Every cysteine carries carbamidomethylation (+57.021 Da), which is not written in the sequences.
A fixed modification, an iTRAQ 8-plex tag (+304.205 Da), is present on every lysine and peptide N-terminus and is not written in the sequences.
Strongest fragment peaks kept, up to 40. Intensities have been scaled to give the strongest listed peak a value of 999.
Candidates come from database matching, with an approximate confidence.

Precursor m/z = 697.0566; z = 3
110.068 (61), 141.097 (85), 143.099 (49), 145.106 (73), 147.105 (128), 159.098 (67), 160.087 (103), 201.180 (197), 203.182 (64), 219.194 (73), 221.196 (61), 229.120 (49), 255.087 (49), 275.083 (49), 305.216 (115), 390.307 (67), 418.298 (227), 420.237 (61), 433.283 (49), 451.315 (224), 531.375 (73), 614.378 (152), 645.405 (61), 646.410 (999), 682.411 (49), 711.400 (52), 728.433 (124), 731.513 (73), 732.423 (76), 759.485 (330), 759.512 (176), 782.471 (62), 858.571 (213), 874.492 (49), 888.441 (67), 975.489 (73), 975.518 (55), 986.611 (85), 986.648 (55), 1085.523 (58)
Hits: {"LLDLVQQSCNYK": "confident"}
Bonds covered: 11 of 11
From protein: NHP2-like protein 1 (Snu13, Q9D0T1)
Organism: Mus musculus
Precursor neutral mass: 2088.148 Da
Residues whose order the peaks leave open: none
Assignments: 646.410 -> b3+, 759.485 -> b4+, 418.298 -> b1+, 451.315 -> y1+, 858.571 -> b5+, 614.378 -> y2+, 728.433 -> y3+, 986.611 -> b6+, 531.375 -> b2+, 975.489 -> y5+, 888.441 -> y4+, 390.307 -> a1+, 1085.523 -> y6-H2O+, 711.400 -> y3-NH3+

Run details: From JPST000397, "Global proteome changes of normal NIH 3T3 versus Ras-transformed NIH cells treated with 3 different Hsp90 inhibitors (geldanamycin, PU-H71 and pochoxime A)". The sample was obtained from Mus musculus. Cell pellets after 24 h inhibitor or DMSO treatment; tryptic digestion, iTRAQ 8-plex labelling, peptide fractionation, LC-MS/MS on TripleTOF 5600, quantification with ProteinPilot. Experimental condition: material: cultured fibroblast cells; time: 24 h treatment; medium: DMEM with 10% fetal bovine serum; mixed in run: normal NIH-3T3 and Ras-transformed NIH-3T3 cells treated with vehicle (DMSO), geldanamycin, PU-H71 or pochoxime A. Protein cleavage by trypsin. Measurements were performed with TripleTOF 5600 as the instrument.